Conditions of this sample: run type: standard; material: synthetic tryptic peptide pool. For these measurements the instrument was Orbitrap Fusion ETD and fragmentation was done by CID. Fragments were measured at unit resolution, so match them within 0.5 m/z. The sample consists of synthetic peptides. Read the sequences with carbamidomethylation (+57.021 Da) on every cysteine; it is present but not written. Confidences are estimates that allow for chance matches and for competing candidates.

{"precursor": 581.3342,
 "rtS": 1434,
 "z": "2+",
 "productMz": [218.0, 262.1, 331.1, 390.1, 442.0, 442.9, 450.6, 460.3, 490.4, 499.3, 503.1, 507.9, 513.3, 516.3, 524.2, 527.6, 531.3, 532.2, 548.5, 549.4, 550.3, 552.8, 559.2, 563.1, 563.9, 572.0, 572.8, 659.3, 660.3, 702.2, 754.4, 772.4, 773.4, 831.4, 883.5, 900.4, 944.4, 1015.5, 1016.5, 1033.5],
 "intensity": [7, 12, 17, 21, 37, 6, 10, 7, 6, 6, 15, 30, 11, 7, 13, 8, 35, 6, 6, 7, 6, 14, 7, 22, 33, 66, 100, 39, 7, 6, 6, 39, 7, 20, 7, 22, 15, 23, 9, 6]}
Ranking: {"FNQIKAELAK": "99%"}
PTMs: none; Precursor mass error: -1.3 ppm; Bonds covered: 9 of 9; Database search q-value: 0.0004; Precursor neutral mass: 1160.654 Da; Order taken from the database: none
Peak annotations: 218.0: y2 | 262.1: b2 | 331.1: y3 | 390.1: b3 | 450.6: y8 2+ | 460.3: y4 | 503.1: b4 | 507.9: y9 2+ | 513.3: y5-H2O | 531.3: y5 | 532.2: y5 isotope | 572.0: prec-H2O 2+ | 659.3: y6 | 660.3: y6 isotope | 702.2: b6 | 754.4: y7-H2O | 772.4: y7 | 773.4: y7 isotope | 831.4: b7 | 883.5: y8-NH3 | 900.4: y8 | 944.4: b8 | 1015.5: b9 | 1016.5: b9 isotope